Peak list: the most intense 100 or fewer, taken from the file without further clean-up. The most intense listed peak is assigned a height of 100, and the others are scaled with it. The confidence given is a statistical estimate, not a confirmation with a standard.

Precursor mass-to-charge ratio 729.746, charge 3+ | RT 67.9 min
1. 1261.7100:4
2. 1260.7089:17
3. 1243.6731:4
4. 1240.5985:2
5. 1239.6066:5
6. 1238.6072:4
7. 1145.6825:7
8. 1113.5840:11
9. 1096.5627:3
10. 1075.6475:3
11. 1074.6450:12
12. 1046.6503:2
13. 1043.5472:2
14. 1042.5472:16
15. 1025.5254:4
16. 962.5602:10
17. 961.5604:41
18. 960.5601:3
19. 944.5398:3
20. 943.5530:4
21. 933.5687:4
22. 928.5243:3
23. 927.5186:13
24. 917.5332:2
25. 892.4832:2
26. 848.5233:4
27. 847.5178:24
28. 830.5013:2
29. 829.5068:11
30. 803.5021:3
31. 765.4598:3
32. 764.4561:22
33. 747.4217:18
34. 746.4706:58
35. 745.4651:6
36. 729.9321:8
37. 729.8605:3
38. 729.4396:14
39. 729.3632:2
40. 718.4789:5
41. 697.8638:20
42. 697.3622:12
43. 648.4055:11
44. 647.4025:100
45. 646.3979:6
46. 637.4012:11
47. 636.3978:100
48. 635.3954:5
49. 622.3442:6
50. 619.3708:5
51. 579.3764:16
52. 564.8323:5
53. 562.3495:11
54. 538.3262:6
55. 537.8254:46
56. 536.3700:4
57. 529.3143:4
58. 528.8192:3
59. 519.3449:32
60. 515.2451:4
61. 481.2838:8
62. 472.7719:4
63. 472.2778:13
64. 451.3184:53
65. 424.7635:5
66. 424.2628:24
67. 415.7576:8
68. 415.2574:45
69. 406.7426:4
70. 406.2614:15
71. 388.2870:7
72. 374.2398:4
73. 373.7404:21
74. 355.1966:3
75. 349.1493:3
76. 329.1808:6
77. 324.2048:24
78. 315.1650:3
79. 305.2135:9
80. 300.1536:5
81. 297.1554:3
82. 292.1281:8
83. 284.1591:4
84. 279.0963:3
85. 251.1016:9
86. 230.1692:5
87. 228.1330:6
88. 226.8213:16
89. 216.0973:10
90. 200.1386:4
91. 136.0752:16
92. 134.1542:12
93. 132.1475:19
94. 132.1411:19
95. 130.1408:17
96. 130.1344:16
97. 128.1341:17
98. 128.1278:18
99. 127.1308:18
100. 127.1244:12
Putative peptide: (tmtpro)-TLQVTNLADYQGQK(tmtpro) (99%)
Elemental formula: C84[13C]14H161N21[15N]4O30
Theoretical neutral mass: 2186.2192 Da
Explained intensity: 69%
Bond coverage: 13 of 13
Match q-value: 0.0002
From protein: Lipoprotein (Bd2870, Q6MJB1)
Position in protein: 135-148
Organism: Bdellovibrio bacteriovorus
Measured neutral mass: 2186.216 Da
Residues the ladder does not order: none
Explained peaks:
- reporter, 127.1244
- reporter, 127.1308
- reporter, 128.1278
- reporter, 128.1341
- reporter, 130.1344
- reporter, 130.1408
- reporter, 132.1411
- reporter, 132.1475
- reporter, 134.1542
- Y immonium, 136.0752
- int. QV-CO, 200.1386
- int. TN, 216.0973
- int. QV, 228.1330
- int. DY-CO, 251.1016
- int. DY, 279.0963
- int. YQ, 292.1281
- int. VTN-H2O, 297.1554
- int. LAD, 300.1536
- tag ion, 305.2135
- int. VTN, 315.1650
- int. QVT, 329.1808
- int. YQG, 349.1493
- b1, 406.2614
- y1, 451.3184
- b2, 519.3449
- y2-NH3, 562.3495
- y2, 579.3764
- y3-NH3, 619.3708
- y3, 636.3978
- y3 isotope, 637.4012
- b3, 647.4025
- b3 isotope, 648.4055
- a4, 718.4789
- b4, 746.4706
- y4, 764.4561
- y4 isotope, 765.4598
- b5-H2O, 829.5068
- b5, 847.5178
- b5 isotope, 848.5233
- y5, 927.5186
- y5 isotope, 928.5243
- a6, 933.5687
- b6-H2O, 943.5530
- b6-NH3, 944.5398
- b6, 961.5604
- b6 isotope, 962.5602
- y6-NH3, 1025.5254
- y6, 1042.5472
- y6 isotope, 1043.5472
- a7, 1046.6503
- b7, 1074.6450
- b7 isotope, 1075.6475
- y7-NH3, 1096.5627
- y7, 1113.5840
- b8, 1145.6825
- b9-NH3, 1243.6731
- b9, 1260.7089
- b9 isotope, 1261.7100

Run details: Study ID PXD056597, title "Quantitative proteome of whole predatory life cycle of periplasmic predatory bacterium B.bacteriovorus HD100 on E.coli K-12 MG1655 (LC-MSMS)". Source organism: Bdellovibrio bacteriovorus HD100. Recorded for this sample: strain: HD100 and K-12 MG1655; material: cell pellet; genotype: wild type; medium: Ca/HEPES buffer. The protease here was trypsin. Recorded on Orbitrap Fusion Lumos.